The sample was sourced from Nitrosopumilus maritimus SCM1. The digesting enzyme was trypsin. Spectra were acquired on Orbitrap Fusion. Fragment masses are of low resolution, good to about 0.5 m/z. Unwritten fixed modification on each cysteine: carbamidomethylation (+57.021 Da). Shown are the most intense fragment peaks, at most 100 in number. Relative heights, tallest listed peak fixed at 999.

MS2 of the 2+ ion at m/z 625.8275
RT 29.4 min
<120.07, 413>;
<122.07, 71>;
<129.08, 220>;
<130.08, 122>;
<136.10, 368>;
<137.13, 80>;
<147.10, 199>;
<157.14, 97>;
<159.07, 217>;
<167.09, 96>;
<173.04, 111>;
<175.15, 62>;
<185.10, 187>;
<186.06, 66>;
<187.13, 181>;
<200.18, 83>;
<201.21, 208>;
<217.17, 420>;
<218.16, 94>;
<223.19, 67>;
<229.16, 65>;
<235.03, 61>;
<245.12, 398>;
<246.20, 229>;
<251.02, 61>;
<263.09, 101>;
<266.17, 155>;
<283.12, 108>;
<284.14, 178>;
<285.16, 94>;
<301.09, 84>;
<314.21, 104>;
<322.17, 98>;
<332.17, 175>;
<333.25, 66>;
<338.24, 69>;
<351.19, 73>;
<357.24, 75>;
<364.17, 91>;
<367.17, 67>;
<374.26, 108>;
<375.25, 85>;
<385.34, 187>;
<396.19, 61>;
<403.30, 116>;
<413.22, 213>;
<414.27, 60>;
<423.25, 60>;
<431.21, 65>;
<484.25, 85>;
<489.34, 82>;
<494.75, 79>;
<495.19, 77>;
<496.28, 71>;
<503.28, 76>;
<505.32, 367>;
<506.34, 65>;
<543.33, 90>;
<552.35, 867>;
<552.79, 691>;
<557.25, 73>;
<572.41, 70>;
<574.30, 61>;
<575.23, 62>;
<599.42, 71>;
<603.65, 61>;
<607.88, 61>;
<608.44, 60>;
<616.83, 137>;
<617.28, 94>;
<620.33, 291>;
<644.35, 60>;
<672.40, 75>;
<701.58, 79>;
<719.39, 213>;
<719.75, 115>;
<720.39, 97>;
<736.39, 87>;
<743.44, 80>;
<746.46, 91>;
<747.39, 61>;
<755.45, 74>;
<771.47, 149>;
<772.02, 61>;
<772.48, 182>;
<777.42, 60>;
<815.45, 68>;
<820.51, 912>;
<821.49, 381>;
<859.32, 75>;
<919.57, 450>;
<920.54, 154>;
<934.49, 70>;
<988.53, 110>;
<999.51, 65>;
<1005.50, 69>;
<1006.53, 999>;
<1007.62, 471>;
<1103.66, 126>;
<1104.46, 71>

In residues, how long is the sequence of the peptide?
The peptide is 12 residues long.

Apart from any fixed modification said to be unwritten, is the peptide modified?
No, none to report.

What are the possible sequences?
FPSVTVDMGAVK
Est. probability: 0.99
Lower-ranked matches: nothing close

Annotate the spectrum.
y1 147.10; y2 246.20; y4 374.26; y5 505.32; y6 620.33; y7 719.39; y8 820.51; y9 919.57; y10 1006.53; y11 1103.66; y11++ 552.35; b2 245.12; b3 332.17; b4 431.21; b7 746.46; b9 934.49; b10 1005.50; y1-H2O 129.08; y2-NH3 229.16; y4-NH3 357.24; y10-H2O 988.53; b3-H2O 314.21; b4-H2O 413.22; a2 217.17; a4 403.30; precursor-H2O++ 616.83; y5 isotope 506.34; y8 isotope 821.49; y9 isotope 920.54; y10 isotope 1007.62

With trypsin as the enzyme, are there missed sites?
Count: 0.

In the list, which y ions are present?
y1, y2, y4, y5, y6, y7, y8, y9, y10 and y11.

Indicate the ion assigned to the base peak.
m/z 1006.53 corresponds to y10, i.e. the last 10 residues (SVTVDMGAVK), charge 1+.

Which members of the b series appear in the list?
b2, b3, b4, b7, b9 and b10.